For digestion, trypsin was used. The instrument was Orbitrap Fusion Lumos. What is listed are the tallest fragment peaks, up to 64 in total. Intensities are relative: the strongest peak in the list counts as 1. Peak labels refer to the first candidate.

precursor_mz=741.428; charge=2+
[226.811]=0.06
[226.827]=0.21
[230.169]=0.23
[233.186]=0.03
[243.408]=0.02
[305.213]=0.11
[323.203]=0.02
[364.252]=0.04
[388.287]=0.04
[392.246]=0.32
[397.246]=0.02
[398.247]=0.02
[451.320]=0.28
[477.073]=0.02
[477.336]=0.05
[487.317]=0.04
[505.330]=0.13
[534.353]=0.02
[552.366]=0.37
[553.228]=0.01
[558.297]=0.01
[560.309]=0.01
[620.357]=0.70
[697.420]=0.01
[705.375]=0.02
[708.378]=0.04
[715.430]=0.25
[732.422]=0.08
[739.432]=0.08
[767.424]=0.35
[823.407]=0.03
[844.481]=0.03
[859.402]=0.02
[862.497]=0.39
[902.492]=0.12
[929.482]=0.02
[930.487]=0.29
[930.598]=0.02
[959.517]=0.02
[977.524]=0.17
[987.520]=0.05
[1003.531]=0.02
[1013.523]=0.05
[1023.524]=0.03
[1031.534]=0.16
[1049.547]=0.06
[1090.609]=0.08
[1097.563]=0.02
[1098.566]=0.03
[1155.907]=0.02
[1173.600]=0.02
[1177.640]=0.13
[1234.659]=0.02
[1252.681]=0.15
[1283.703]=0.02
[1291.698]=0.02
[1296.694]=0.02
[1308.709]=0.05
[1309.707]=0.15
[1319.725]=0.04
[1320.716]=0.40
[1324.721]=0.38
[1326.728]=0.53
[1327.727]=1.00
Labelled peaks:
mz,ion
451.320,y1 +K[TMTpro]
552.366,y2 +T
715.430,y3 +Y
862.497,y4 +F
977.524,y5 +D
1090.609,y6 +I
392.246,b1 +[TMTpro]-S
505.330,b2 +I
620.357,b3 +D
767.424,b4 +F
930.487,b5 +Y
1031.534,b6 +T
534.353,y2-H2O
697.420,y3-H2O
844.481,y4-H2O
959.517,y5-H2O
487.317,b2-H2O
1013.523,b6-H2O
364.252,a1
477.336,a2
739.432,a4
902.492,a5
732.422,prec-H2O++
305.213,whole tag
Possible identities:
* [TMTpro]-SIDFYTK[TMTpro] (0.99)
Share of listed intensity explained: 51%; Bond coverage: 6 of 6; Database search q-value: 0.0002; Precursor neutral mass: 1480.841 Da; Order not fixed by the main ion series: none